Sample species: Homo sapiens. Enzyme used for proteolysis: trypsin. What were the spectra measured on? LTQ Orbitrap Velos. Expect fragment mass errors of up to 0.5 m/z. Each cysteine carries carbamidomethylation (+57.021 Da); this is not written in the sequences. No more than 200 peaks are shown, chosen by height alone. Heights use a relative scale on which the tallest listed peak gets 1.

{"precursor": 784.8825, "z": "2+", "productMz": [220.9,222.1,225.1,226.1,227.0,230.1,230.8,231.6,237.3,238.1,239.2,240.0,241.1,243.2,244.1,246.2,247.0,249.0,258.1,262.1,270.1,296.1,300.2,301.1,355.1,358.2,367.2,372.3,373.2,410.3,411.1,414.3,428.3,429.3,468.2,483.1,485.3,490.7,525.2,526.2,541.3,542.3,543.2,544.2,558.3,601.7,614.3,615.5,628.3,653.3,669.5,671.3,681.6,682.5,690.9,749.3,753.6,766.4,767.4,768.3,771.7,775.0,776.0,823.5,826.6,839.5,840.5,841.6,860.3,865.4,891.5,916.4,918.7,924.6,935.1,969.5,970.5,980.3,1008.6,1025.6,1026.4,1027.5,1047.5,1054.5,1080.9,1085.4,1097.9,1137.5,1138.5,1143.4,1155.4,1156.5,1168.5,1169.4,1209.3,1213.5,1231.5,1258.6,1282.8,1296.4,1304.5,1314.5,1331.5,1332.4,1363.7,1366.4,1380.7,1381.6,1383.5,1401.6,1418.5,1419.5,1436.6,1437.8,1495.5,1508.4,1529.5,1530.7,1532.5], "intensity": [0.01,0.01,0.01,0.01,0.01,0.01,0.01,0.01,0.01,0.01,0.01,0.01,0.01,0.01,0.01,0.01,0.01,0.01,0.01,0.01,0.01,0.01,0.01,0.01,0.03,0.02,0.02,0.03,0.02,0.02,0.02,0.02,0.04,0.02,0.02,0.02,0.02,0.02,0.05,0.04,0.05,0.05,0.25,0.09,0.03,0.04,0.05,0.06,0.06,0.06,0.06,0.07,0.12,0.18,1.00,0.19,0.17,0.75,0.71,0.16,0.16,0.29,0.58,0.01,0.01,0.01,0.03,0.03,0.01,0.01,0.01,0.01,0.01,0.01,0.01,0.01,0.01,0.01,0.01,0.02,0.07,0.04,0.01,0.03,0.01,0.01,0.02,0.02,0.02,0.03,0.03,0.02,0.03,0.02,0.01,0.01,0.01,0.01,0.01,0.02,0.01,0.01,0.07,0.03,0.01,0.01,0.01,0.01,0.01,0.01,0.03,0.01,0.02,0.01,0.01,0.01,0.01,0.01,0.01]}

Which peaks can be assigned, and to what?
485.3 y7++, 525.2 b5-H2O, 543.2 b5, 544.2 b5 M+1, 690.9 y11++, 776.0 p-H2O++, 840.5 y6, 1054.5 b9, 1137.5 y9-H2O, 1155.4 y9, 1156.5 y9 M+1, 1168.5 b10, 1169.4 b10 M+1, 1331.5 b11, 1332.4 b11 M+1, 1418.5 b12, 1419.5 b12 M+1

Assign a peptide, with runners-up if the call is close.
TSPQEGER[+6.0201]YNYSK[+4.0251] - high

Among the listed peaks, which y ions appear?
y6, y7, y9 and y11.

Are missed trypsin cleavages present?
None.